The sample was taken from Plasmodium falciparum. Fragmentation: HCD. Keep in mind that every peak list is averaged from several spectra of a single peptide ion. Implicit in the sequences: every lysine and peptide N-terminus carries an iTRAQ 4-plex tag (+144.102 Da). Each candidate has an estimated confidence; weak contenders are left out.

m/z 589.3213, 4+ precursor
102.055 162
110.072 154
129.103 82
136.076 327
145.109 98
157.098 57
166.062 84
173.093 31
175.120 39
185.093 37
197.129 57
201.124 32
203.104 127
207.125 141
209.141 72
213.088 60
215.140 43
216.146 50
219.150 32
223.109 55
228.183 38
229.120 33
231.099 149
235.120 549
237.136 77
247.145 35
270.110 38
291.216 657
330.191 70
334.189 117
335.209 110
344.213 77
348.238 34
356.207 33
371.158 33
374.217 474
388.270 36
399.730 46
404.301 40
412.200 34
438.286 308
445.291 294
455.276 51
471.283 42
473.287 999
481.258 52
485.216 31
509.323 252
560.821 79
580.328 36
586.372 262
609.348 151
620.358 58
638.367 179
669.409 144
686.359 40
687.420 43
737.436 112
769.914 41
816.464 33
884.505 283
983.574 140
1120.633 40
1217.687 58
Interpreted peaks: 102.055 is immonium E | 110.072 is immonium H | 129.103 is int(GV-CO) | 136.076 is immonium Y | 145.109 is whole tag | 157.098 is int(GV) | 197.129 is int(IT-H2O) | 201.124 is int(VE-CO) | 203.104 is int(TE-CO) | 207.125 is int(PH-CO) | 209.141 is int(HV-CO) | 213.088 is int(TE-H2O) | 215.140 is int(IT) | 216.146 is b1 | 219.150 is int(VF-CO) | 229.120 is int(VE) | 231.099 is int(TE) | 235.120 is int(PH) | 237.136 is int(HV) | 247.145 is int(VF) | 291.216 is y1 | 334.189 is int(PHV) | 356.207 is b3-H2O | 374.217 is b3 | 438.286 is y2 | 445.291 is a4 | 455.276 is b4-H2O | 473.287 is b4 | 481.258 is int(PHVF) | 485.216 is int(SYPH) | 509.323 is y3 | 560.821 is y8(2+) | 580.328 is int(PHVFV) | 586.372 is b5 | 609.348 is y9(2+) | 620.358 is y4-H2O | 638.367 is y4 | 669.409 is b6-H2O | 686.359 is b12(2+) | 687.420 is b6 | 737.436 is y5 | 769.914 is y12(2+) | 816.464 is b7 | 884.505 is y6 | 983.574 is y7 | 1120.633 is y8 | 1217.687 is y9
Interpretation: ATGVITEASYPHVFVEAFK [confident, 99%]
Mods: only the fixed ones
Formula: C105[13C]6H168N24[15N]2O30
Calculated monoisotopic mass: 2353.2562 Da
Residues whose order the peaks leave open: T2-G3, A8-Y10